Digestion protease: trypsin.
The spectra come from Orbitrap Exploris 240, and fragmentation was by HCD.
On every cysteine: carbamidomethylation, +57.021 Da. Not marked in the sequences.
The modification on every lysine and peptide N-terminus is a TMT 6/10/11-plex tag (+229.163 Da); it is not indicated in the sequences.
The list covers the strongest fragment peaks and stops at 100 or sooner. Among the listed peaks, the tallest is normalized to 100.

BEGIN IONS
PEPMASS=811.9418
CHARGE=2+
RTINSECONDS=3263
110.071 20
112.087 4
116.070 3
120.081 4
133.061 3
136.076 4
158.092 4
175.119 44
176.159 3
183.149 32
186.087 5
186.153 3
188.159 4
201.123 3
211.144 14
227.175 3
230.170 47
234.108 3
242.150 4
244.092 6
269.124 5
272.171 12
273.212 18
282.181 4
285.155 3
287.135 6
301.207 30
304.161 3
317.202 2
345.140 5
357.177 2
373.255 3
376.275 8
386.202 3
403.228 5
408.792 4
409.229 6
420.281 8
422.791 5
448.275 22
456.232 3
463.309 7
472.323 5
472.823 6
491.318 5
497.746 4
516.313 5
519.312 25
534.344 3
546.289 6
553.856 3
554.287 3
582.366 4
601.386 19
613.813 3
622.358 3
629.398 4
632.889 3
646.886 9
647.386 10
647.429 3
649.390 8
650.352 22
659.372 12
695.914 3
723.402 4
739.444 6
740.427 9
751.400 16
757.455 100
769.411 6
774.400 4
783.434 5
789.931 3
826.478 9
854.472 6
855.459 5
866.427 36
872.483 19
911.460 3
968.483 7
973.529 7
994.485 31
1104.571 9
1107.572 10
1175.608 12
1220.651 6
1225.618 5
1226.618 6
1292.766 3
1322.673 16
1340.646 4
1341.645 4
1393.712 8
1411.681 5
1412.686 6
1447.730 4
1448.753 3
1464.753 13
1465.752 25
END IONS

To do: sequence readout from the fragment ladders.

Since the precursor at m/z 811.9418 has charge 2+, its neutral mass is 1621.869 Da.

y fragments, read from the C-terminus, starting with one water and one proton (19.018):
y1 175.119: +156.101 = R
y2 304.161: +129.042 = E
y3 403.228: +99.067 = V
y4 516.313: +113.085 = L/I
y5 629.398: +113.085 = L/I
y6 757.455: +128.057 = Q
y7 872.483: +115.028 = maybe D
y8 973.529: +101.046 = T
y9 1104.571: +131.042 = M
y10 1175.608: +71.037 = A
y11 1322.673: +147.065 = F
Between the last y ion and the whole peptide (MH+): 300.20 = A with the terminal +229.16

For the b series, read from the N-terminus and start from a proton (1.007):
b1 301.207: +300.200 = A with the terminal +229.16
b2 448.275: +147.068 = F
b3 519.312: +71.037 = A
b4 650.352: +131.040 = M
b5 751.400: +101.048 = T
b6 866.427: +115.027 = maybe D
b7 994.485: +128.058 = Q
b8 1107.572: +113.087 = L/I
b9 1220.651: +113.079 = L/I
b11 1448.753: +228.102 = a gap consistent with D + L/I, or E + V, or M + P, or N + N
Remaining mass between the last b ion and MH+ - H2O: 156.11 = R

Reading, N- to C-terminus: AFAMT<gap 115.027>QLLVER (unresolved stretches are given as masses). L is written for L/I.

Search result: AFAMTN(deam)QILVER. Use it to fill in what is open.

Gap 115.027 -> N(deam) (115.027)
The peptide's calculated mass is 1621.870 Da.

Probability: 0.99
Peak labels: 112.087 imm R-NH3, 120.081 imm F, 158.092 y1-NH3, 175.119 y1, 227.175 internal IL, 230.170 cleaved tag, 242.150 internal QI, 244.092 internal N(deam)Q, 273.212 a1, 287.135 y2-NH3, 301.207 b1, 304.161 y2, 345.140 internal TN(deam)Q, 357.177 internal N(deam)QI, 386.202 y3-NH3, 403.228 y3, 420.281 a2, 448.275 b2, 491.318 a3, 516.313 y4, 519.312 b3, 622.358 a4, 629.398 y5, 650.352 b4, 723.402 a5, 739.444 y6-H2O, 740.427 y6-NH3, 751.400 b5, 757.455 y6, 854.472 y7-H2O, 855.459 y7-NH3, 866.427 b6, 872.483 y7, 973.529 y8, 994.485 b7, 1104.571 y9, 1107.572 b8, 1175.608 y10, 1220.651 b9, 1322.673 y11, 1448.753 b11